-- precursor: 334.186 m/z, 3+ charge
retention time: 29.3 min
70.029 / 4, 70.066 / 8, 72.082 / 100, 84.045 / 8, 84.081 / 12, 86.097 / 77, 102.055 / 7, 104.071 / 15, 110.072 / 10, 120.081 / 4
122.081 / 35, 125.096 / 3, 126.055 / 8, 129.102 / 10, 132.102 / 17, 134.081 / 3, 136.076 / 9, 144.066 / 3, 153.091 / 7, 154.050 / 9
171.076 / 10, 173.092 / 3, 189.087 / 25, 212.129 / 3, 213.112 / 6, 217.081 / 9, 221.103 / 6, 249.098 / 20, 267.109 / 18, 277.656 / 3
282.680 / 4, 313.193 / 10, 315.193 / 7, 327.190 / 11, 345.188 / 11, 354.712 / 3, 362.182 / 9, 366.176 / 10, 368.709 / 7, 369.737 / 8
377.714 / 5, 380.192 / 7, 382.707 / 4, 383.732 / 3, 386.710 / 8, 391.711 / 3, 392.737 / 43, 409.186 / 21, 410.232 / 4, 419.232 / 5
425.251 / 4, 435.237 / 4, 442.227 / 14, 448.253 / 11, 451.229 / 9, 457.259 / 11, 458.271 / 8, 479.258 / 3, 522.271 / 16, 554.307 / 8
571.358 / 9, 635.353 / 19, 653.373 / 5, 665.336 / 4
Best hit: HELVFGVSL
P(correct): 0.80
Other candidates: another sequence or form, probability 0.20
Ion assignments:
72.08 → V immonium
84.05 → E-H2O immonium
86.10 → L/I immonium
102.06 → E immonium
110.07 → H immonium
120.08 → F immonium
132.10 → y1
249.10 → b2-H2O
267.11 → b2
362.18 → b3-H2O
380.19 → b3
382.71 → b7-H2O++
391.71 → b7++
435.24 → b8++
479.26 → b4
665.34 → b6-H2O

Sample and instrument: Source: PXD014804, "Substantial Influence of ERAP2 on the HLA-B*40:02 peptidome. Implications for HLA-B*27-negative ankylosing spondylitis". The origin of the sample is Homo sapiens. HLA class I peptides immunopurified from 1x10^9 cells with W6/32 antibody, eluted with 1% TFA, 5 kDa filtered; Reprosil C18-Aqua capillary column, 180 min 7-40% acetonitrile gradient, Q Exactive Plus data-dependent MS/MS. Sample details: strain: HMy2.C1R transfected with HLA-B*40:02; material: B lymphoblastoid cells; extract: HLA class I-bound peptides (W6/32 immunoaffinity, acid elution). Digestion: none; peptides measured without protease treatment. The experiment used HCD for fragmentation.